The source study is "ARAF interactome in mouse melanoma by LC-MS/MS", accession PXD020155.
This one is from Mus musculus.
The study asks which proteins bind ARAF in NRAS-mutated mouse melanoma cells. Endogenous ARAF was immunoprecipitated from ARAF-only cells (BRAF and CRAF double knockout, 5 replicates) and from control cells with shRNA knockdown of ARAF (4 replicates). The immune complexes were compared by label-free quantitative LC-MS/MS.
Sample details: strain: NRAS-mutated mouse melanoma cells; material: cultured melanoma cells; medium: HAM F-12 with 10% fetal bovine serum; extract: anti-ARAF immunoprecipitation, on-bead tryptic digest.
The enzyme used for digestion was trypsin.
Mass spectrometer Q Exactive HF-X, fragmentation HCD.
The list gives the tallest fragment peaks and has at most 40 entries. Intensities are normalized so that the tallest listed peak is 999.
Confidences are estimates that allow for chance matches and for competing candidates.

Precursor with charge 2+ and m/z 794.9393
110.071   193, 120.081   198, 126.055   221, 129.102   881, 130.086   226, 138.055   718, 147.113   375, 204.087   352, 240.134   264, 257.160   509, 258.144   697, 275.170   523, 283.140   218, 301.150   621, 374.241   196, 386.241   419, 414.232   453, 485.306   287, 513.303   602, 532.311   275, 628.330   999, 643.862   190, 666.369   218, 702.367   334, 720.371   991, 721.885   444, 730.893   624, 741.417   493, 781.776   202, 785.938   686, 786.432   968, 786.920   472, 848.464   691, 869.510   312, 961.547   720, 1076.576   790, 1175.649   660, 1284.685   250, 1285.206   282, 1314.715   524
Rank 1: KGDIVDIKGMGTVQK (99%)
Formula: C68H121N19O22S
Precursor mass error: -0.9 ppm
Bonds covered: 11 of 14
From protein: Large ribosomal subunit protein eL21 (Rpl21, O09167)
Organism: Mus musculus
Measured neutral mass: 1587.864 Da
Residues the ladder does not order: G2-D3, G9-M10, G11-T12
Interpreted peaks: 628.33 [b6]; 720.37 [y7]; 786.43 [prec-NH3++]; 129.10 [y1-H2O]; 1076.58 [y10]; 961.55 [y9]; 258.14 [y2-NH3]; 848.46 [y8]; 785.94 [prec-H2O++]; 1175.65 [y11]; 730.89 [y14++]; 301.15 [b3]; 513.30 [b5]; 1314.72 [b13]; 275.17 [y2]; 257.16 [y2-H2O]; 741.42 [b7]; 414.23 [b4]; 721.89 [b14++]; 386.24 [a4]; 147.11 [y1]; 702.37 [y7-H2O]; 869.51 [b8]; 485.31 [a5]; 532.31 [y5]; 130.09 [y1-NH3]; 283.14 [b3-H2O]; 374.24 [y3]